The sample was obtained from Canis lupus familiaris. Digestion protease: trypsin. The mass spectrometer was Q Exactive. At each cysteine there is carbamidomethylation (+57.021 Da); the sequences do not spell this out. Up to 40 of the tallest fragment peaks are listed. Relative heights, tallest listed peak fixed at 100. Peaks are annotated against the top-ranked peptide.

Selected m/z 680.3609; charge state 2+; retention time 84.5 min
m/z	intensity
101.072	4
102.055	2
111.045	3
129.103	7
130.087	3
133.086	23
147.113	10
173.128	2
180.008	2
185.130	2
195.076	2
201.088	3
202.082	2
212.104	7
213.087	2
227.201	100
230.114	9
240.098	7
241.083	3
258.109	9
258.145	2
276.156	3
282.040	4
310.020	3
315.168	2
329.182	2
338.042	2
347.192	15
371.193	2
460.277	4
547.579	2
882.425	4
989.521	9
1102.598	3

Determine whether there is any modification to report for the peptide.
Modifications to report: none.

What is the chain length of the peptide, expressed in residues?
12 residues in total.

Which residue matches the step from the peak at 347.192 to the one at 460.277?
The gap is 113.085, which matches leucine or isoleucine (L/I), residue mass 113.084.

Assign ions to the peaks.
147.113 (y1 +K) | 276.156 (y2 +E) | 347.192 (y3 +A) | 460.277 (y4 +I) | 989.521 (y9) | 258.109 (b2 +QE) | 371.193 (b3 +L) | 129.103 (y1-H2O) | 130.087 (y1-NH3) | 258.145 (y2-H2O) | 329.182 (y3-H2O) | 240.098 (b2-H2O) | 241.083 (b2-NH3) | 882.425 (b8-H2O) | 101.072 (a1) | 230.114 (a2) | 315.168 (internal LSN) | 102.055 (imm E)

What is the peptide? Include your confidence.
QELSNSLQIAEK
Est. probability: 0.99

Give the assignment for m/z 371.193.
The ion b3 accounts for m/z 371.193: the first 3 residues (QEL), charge 1+.

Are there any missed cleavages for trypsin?
None.

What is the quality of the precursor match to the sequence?
Error +2.3 ppm vs. calculated m/z 680.3594.